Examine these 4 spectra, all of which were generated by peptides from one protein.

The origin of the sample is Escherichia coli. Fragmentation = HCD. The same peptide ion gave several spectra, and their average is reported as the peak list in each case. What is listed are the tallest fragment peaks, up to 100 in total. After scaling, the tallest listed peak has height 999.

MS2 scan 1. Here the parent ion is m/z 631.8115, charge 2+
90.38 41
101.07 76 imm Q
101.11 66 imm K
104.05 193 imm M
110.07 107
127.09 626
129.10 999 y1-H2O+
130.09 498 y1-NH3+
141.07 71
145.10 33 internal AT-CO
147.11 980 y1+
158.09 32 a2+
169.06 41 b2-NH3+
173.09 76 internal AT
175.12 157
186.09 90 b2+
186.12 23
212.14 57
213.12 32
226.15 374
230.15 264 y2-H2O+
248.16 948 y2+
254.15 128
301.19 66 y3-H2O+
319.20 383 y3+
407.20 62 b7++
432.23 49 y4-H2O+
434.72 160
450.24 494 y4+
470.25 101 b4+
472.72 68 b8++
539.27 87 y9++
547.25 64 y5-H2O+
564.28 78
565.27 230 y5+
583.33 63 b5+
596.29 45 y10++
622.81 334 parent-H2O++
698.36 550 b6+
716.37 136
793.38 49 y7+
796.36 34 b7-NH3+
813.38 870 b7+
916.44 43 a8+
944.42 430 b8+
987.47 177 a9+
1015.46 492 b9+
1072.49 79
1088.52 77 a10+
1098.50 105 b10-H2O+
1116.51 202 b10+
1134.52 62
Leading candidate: ANQRLDN[+0.9840]MATK
Assignment confidence: high, 99%

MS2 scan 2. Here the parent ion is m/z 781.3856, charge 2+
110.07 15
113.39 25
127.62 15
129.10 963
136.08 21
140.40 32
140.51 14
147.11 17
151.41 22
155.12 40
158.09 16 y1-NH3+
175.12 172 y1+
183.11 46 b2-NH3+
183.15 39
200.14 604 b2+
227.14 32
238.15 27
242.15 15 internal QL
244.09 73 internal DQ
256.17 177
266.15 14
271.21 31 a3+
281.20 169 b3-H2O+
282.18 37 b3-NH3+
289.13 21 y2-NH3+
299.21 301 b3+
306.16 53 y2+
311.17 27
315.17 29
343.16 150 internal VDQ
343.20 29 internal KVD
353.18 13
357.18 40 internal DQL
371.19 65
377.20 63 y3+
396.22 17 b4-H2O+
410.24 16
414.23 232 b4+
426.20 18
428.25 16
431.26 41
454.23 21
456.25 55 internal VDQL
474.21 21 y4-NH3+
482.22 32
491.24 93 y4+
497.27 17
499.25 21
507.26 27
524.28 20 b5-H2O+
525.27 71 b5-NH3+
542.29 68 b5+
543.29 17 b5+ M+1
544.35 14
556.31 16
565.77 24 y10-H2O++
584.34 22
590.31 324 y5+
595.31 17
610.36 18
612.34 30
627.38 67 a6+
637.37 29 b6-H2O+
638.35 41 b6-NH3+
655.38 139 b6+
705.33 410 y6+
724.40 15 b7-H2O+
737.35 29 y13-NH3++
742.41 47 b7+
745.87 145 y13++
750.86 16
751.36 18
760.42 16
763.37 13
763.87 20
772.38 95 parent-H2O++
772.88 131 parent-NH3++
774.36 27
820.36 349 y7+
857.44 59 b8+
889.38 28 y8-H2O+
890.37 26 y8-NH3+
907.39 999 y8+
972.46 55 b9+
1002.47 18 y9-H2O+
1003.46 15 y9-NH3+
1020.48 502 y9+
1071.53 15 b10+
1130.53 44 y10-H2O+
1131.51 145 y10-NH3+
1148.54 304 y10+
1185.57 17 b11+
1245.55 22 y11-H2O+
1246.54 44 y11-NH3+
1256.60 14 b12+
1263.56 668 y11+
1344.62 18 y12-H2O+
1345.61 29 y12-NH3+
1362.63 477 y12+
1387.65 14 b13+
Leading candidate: AKVDQLSN[+0.9840]DVNAMR
Assignment confidence: high, 99%

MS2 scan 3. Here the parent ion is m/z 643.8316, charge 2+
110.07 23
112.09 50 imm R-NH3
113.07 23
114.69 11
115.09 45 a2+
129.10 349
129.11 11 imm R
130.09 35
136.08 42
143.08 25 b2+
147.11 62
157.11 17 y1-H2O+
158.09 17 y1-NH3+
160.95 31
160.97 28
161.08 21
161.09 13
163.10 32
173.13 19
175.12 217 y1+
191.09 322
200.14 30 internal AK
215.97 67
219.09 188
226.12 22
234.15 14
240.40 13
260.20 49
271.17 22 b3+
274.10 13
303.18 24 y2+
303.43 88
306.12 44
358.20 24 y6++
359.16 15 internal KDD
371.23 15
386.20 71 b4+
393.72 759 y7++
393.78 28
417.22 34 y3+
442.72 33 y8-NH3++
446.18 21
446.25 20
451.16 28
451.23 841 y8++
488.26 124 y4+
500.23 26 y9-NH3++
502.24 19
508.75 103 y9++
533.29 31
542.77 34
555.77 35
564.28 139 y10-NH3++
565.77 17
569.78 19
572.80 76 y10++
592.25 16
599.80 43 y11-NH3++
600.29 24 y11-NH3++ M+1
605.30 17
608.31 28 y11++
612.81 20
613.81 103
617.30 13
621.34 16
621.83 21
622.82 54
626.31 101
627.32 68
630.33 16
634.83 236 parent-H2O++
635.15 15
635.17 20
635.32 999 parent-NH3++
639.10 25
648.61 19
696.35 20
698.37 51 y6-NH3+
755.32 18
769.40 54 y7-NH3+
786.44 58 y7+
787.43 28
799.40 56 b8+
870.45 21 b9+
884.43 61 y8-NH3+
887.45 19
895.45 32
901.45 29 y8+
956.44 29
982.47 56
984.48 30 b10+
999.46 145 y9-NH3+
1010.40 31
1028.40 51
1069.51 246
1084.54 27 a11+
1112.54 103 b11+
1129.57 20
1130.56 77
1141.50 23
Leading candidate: AAKDDAARANQR
Assignment confidence: high, 99%

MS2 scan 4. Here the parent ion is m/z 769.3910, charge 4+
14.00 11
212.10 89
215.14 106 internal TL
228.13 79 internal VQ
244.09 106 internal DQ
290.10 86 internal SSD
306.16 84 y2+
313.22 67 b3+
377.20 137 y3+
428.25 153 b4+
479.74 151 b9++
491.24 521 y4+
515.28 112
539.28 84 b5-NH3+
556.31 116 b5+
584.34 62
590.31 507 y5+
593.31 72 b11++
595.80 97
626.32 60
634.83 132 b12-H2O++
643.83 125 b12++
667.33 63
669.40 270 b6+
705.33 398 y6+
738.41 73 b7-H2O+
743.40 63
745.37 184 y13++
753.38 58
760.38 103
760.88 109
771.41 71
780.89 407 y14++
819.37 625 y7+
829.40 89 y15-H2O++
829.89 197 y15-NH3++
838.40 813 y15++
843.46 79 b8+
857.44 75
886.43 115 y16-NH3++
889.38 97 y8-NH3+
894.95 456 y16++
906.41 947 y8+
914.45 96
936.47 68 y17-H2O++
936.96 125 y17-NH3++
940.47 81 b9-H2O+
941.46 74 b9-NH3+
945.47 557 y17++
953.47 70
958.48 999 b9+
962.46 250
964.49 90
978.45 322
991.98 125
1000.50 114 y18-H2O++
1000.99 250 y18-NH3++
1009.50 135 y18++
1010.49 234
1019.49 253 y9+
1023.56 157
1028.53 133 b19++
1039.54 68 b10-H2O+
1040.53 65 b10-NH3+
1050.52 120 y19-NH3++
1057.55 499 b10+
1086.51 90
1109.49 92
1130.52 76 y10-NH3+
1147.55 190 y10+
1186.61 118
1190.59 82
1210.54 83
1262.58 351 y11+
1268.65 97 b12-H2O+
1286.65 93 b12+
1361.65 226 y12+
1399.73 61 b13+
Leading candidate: AKIDQLSSDVQTLN[+0.9840]AKVDQLSNDVNAMR
Assignment confidence: high, 99%

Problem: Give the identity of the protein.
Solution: Major outer membrane lipoprotein Lpp (lpp, P69776).

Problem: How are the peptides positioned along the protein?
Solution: AKIDQLSSDVQTLNAKVDQLSNDVNAMR (25-52), AKVDQLSNDVNAMR (39-52), AAKDDAARANQR (57-68), ANQRLDNMATK (65-75).

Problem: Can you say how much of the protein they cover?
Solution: The peptides cover 47 of the 78 residues, i.e. 60%.